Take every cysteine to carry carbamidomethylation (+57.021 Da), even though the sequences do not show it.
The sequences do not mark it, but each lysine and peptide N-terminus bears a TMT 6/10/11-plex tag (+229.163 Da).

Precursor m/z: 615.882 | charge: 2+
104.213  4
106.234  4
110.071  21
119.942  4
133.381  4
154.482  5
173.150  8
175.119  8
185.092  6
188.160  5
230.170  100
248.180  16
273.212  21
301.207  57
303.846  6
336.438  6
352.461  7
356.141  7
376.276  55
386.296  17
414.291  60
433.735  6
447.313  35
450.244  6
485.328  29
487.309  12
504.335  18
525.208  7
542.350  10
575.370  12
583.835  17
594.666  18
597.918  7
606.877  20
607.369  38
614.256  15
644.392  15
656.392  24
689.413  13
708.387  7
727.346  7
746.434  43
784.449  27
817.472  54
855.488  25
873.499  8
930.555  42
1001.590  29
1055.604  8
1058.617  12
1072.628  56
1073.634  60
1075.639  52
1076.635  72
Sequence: ALGAGGQAK (possible, 50%); alternatively LAGAGGQAK (unlikely, 20%); alternatively LAAGGGQAK (unlikely, 5%)
These differ by one swap of neighbours.
Peak identities under the best match:
- whole tag, 230.170
- b(2)+, 414.291
- b(1)+, 301.207
- y(1)+, 376.276
- y(7)+, 817.472
- y(8)+, 930.555
- precursor-NH3++, 607.369
- y(2)+, 447.313
- b(7)+, 784.449
- b(8)+, 855.488
- b(6)+, 656.392
- a(1)+, 273.212
- precursor-H2O++, 606.877
- a(2)+, 386.296
- y(5)+, 689.413
- y(3)+, 575.370
- b(4)+, 542.350

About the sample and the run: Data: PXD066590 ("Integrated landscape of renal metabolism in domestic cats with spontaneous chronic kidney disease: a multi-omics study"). The sample under study is from Felis catus. Conditions of this sample: material: kidney medulla. Protein digestion was performed with trypsin. Mass spectrometer used: Orbitrap Fusion Lumos.